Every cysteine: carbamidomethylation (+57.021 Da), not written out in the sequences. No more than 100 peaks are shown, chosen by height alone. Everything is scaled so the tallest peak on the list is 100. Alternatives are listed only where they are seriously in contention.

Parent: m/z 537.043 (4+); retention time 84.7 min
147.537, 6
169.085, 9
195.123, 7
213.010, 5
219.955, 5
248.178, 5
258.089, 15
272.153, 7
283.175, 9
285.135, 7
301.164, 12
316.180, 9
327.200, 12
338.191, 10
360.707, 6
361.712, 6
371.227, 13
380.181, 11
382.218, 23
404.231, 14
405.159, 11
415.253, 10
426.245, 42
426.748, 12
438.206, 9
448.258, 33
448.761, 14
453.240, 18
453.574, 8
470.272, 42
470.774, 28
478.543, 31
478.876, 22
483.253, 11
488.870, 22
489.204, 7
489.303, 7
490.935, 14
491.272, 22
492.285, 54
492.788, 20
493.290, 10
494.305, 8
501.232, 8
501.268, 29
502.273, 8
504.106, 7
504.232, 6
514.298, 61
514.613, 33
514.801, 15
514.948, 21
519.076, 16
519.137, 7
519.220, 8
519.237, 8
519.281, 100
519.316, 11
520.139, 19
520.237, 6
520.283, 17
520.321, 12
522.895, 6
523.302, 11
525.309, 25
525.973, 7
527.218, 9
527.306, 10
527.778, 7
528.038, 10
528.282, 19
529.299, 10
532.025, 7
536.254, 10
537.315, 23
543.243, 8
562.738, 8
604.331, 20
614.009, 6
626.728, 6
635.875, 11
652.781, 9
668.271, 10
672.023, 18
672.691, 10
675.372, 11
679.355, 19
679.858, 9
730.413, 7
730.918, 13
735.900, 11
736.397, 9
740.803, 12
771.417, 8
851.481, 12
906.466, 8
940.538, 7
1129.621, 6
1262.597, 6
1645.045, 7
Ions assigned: y(5) 489.303, y(6) 604.331, y(7) 675.372, y(7)++ 338.191, y(13)++ 635.875, b(9)++ 438.206, b(14)++ 679.355, b(14)+++ 453.240, b(15)++ 735.900, b(15)+++ 490.935, b(16)++ 771.417, b(16)+++ 514.613, b(21)+++ 672.023, y(4)-NH3 415.253, b(14)+++ iso1 453.574, b(15)+++ iso1 491.272, b(16)+++ iso1 514.948, b(14)++ iso1 679.858, b(15)++ iso1 736.397
Rank 1: GKDTSSLDAAIRAALADGKATL
Reliability: 0.90
Explained intensity: 19% | Backbone bonds with an ion: 6 of 21 | From protein: Fe-assimilating protein 1 (h43, Q9LD42) | Precursor neutral mass: 2144.143 Da | Termini: one end was not made by the enzyme | Stretches of unproven order: G1-A9, A10-A14, G18-T21

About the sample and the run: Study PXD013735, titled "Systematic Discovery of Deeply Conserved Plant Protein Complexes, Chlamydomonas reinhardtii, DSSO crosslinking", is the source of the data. Derived from Chlamydomonas reinhardtii. Sample conditions: run type: fraction series; strain: UTEX 90; material: whole-cell native extract; treatment: DSSO crosslinking (0.5 mM, 1 hour); extract: size exclusion chromatography fraction of native extract; fraction: SEC fraction 15. Proteolysis was carried out with chymotrypsin. Fragment spectra were generated by CID and measured on Orbitrap Fusion Lumos.